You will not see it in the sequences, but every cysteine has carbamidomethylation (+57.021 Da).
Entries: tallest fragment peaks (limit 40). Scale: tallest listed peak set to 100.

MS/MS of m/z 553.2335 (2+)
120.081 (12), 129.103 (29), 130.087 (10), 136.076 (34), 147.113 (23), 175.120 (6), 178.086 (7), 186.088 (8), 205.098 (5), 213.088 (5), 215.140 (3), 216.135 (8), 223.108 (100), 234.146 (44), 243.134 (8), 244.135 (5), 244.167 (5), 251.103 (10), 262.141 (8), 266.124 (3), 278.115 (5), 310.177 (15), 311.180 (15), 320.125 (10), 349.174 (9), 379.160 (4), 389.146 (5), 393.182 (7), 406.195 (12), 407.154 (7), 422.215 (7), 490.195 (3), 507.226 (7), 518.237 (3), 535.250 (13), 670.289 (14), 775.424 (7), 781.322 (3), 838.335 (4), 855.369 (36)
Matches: {"SYGQYNMDK": "confident, 99%"}
PTMs: none; Elemental formula: C47H68N12O17S; Monoisotopic mass: 1104.4546 Da; Mass error: -2.0 ppm; Explained intensity: 57%; Bonds covered: 6 of 8; Measured neutral mass: 1104.452 Da; Specificity: one end was not made by the enzyme
Annotation: y1-H2O (129.103); y1-NH3 (130.087); imm. Y (136.076); y1 (147.113); internal-GQ (186.088); a2 (223.108); b2 (251.103); y2 (262.141); internal-YN (278.115); y3 (393.182); y4-NH3 (490.195); y4 (507.226); y5 (670.289); y6-NH3 (781.322); y7 (855.369)

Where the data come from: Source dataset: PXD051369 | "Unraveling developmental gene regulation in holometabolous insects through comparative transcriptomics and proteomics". Species: Bombyx mori. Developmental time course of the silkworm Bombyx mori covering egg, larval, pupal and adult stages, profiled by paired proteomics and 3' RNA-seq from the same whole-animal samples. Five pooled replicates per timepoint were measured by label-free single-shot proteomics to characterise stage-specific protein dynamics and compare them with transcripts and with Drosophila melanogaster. Recorded for this sample: material: whole animal; time: pupa, day 3 post-pupation; stage: pupa. Peptides were generated by digestion with trypsin. The mass spectrometer used was Orbitrap Exploris 480, with HCD as the fragmentation method.